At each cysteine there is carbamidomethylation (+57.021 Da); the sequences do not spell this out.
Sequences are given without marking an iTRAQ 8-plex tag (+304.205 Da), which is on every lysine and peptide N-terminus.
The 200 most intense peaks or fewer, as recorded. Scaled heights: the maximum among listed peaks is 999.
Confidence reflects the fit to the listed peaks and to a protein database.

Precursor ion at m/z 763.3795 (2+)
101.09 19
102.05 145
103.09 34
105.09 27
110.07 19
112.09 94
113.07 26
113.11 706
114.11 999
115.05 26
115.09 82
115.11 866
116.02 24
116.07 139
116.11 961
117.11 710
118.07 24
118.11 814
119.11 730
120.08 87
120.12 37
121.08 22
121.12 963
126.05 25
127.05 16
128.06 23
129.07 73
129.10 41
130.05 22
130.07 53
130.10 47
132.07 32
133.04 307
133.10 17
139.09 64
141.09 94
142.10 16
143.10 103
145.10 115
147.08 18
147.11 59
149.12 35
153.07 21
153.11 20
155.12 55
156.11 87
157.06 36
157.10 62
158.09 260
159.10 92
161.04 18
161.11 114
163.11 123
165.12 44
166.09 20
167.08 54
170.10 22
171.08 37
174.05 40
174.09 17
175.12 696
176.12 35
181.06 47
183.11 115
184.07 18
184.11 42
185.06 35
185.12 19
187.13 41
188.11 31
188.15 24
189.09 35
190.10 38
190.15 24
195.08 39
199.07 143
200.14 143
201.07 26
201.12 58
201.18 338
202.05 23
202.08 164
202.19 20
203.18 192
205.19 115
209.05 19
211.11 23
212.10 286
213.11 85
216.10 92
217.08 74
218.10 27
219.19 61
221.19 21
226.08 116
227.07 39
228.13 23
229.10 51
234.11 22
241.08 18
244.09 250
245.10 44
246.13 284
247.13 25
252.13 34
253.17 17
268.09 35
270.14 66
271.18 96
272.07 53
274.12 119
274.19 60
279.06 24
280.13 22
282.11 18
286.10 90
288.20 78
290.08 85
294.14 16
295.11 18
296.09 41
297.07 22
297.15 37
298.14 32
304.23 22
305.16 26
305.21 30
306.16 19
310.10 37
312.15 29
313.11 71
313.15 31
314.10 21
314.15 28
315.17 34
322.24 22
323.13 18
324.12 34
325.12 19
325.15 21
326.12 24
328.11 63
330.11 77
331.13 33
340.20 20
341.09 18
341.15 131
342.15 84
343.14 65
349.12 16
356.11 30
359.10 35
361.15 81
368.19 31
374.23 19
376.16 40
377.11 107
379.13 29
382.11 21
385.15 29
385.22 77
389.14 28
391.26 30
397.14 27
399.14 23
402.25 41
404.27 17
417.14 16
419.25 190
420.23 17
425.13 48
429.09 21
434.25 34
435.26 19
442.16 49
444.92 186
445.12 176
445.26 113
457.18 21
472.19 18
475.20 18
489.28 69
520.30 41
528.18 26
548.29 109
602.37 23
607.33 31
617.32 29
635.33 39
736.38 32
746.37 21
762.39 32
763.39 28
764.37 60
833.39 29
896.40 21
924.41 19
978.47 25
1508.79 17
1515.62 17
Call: NESECLSNIR (prob. 99%)
Monoisotopic mass: 1524.7509 Da
Mass error: -4.2 ppm
Bonds covered: 8 of 9
From protein: Rho guanine nucleotide exchange factor 7 (Arhgef7, A0A8I6AP31)
Neutral mass: 1524.744 Da
Residues whose order the peaks leave open: E4-C5
Ion assignments: Imm-E = 102.05; Imm-R-NH3 = 112.09; tag reporter = 113.11; tag reporter = 114.11; tag reporter = 115.11; tag reporter = 116.11; tag reporter = 117.11; tag reporter = 118.11; tag reporter = 119.11; tag reporter = 120.12; tag reporter = 121.12; Imm-C(cam) = 133.04; y1-NH3 = 158.09; y1 = 175.12; y1 M+1 = 176.12; y2-NH3 = 271.18; y2 = 288.20; internal LSN-H2O = 297.15; cleaved tag = 305.21; internal LSN = 315.17; internal CLS-H2O = 343.14; internal SEC-H2O = 359.10; internal CLS = 361.15; internal SEC = 377.11; y3-NH3 = 385.22; a1 = 391.26; y3 = 402.25; b1 = 419.25; internal CLSN = 475.20; y4 = 489.28; a2 = 520.30; b2 = 548.29; y5 = 602.37; a3 = 607.33; b3-H2O = 617.32; b3 = 635.33; b4-H2O = 746.37; a5 = 896.40; b5 = 924.41; y8 = 978.47

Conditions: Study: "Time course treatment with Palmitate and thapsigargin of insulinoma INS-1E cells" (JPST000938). The sample material stems from Rattus rattus. Recorded for this sample: material: INS-1E insulinoma cells; strain: INS-1E. The protease used was trypsin. MS instrument: LTQ Orbitrap Velos | fragmentation: HCD.